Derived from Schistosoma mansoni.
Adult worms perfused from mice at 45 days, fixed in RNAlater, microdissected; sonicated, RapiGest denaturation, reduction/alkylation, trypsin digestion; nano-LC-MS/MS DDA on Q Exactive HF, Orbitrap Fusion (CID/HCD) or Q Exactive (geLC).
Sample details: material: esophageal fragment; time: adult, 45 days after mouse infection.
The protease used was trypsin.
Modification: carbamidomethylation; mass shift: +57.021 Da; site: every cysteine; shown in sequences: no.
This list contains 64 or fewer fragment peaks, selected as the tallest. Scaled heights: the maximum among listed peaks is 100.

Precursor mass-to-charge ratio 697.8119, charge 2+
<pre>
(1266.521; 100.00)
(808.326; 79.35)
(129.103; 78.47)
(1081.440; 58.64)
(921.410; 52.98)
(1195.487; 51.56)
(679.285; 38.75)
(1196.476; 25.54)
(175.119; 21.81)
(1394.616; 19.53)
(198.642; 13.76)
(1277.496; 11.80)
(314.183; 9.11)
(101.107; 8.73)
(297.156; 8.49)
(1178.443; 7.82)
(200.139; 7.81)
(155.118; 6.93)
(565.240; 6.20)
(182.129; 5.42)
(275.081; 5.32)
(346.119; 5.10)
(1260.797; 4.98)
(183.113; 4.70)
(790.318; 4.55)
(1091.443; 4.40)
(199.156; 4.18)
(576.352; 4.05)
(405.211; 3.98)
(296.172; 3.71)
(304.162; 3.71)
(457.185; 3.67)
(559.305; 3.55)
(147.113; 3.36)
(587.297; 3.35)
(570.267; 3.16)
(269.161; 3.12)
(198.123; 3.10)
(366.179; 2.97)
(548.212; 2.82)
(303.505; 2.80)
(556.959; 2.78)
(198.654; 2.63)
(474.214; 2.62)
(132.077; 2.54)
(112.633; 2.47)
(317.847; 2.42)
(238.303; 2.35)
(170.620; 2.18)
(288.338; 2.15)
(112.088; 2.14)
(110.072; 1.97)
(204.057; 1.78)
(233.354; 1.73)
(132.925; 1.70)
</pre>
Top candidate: KANCIENCTER
Match confidence: 0.99
Modified residues: only the fixed ones; Formula: C53H91N19O21S2; Calculated monoisotopic mass: 1393.6078 Da; Mass error: +1.0 ppm; Cleavages seen: 10 of 10; From protein: Mitochondrial import inner membrane translocase subunit (A0A5K4F8L2); Location: 62-72; Species: Schistosoma mansoni; Precursor neutral mass: 1393.609 Da
Fragment matches:
<pre>
(1266.521; 100.00) [y10]
(808.326; 79.35) [y6]
(129.103; 78.47) [n/a]
(1081.440; 58.64) [y8]
(921.410; 52.98) [y7]
(1195.487; 51.56) [y9]
(679.285; 38.75) [y5]
(1196.476; 25.54) [n/a]
(175.119; 21.81) [y1]
(1394.616; 19.53) [p]
(198.642; 13.76) [n/a]
(1277.496; 11.80) [n/a]
(314.183; 9.11) [b3]
(101.107; 8.73) [a1]
(297.156; 8.49) [b3-NH3]
(1178.443; 7.82) [n/a]
(200.139; 7.81) [b2]
(155.118; 6.93) [n/a]
(565.240; 6.20) [y4]
(182.129; 5.42) [b2-H2O]
(275.081; 5.32) [internal NC]
(346.119; 5.10) [internal ANC]
(1260.797; 4.98) [n/a]
(183.113; 4.70) [b2-NH3]
(790.318; 4.55) [y6-H2O]
(1091.443; 4.40) [n/a]
(199.156; 4.18) [n/a]
(576.352; 4.05) [n/a]
(405.211; 3.98) [y3]
(296.172; 3.71) [b3-H2O]
(304.162; 3.71) [y2]
(457.185; 3.67) [b4-NH3]
(559.305; 3.55) [a5]
(147.113; 3.36) [n/a]
(587.297; 3.35) [b5]
(570.267; 3.16) [b5-NH3]
(269.161; 3.12) [n/a]
(198.123; 3.10) [n/a]
(366.179; 2.97) [n/a]
(548.212; 2.82) [y4-NH3]
(303.505; 2.80) [n/a]
(556.959; 2.78) [n/a]
(198.654; 2.63) [n/a]
(474.214; 2.62) [b4]
(132.077; 2.54) [n/a]
(112.633; 2.47) [n/a]
(317.847; 2.42) [n/a]
(238.303; 2.35) [n/a]
(170.620; 2.18) [n/a]
(288.338; 2.15) [n/a]
(112.088; 2.14) [imm R-NH3]
(110.072; 1.97) [n/a]
(204.057; 1.78) [n/a]
(233.354; 1.73) [n/a]
(132.925; 1.70) [n/a]
</pre>